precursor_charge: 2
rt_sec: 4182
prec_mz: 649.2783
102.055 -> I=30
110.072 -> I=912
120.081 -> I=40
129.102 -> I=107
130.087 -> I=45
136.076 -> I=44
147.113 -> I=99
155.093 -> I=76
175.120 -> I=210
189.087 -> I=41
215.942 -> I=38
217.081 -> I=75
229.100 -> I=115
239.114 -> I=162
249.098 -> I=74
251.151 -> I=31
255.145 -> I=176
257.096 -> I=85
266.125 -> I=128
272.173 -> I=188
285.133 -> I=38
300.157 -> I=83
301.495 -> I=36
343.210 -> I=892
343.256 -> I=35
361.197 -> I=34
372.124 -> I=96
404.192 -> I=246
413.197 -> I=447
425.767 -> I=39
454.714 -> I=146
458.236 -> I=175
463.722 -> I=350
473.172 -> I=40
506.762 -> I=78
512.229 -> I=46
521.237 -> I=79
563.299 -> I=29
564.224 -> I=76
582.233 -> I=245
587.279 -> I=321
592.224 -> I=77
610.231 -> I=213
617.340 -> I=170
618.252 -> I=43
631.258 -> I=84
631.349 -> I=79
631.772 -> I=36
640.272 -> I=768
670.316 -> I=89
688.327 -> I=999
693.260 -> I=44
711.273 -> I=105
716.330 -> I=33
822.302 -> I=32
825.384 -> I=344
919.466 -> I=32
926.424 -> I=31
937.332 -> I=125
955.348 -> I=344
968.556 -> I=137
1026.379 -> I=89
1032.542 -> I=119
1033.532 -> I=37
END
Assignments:
102.055,immonium E
110.072,immonium H
175.120,y1+
189.087,internal-DT-CO
217.081,internal-DT
229.100,a2+
239.114,internal-TH
255.145,y2-NH3+
257.096,b2+
272.173,y2+
343.210,y3+
372.124,b3+
404.192,y7-H2O++
413.197,y7++
454.714,y8-H2O++
458.236,y4+
463.722,y8++
473.172,b4+
512.229,y9-H2O++
521.237,y9++
582.233,a5+
587.279,y5+
592.224,b5-H2O+
610.231,b5+
640.272,parent-H2O++
670.316,y6-H2O+
688.327,y6+
693.260,b6-H2O+
711.273,b6+
822.302,b7-H2O+
825.384,y7+
926.424,y8+
937.332,b8-H2O+
955.348,b8+
1026.379,b9+
Match: C(pyrocam)LDTHTEDAPR
P(correct): 0.75
Observed mass: 1296.542 Da

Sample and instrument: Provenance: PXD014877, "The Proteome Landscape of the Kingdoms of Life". Conditions of this sample: organism: Gallus gallus; fraction: high-pH fraction 7. The sample was digested using trypsin. Fragmentation by HCD; spectra measured on Q Exactive.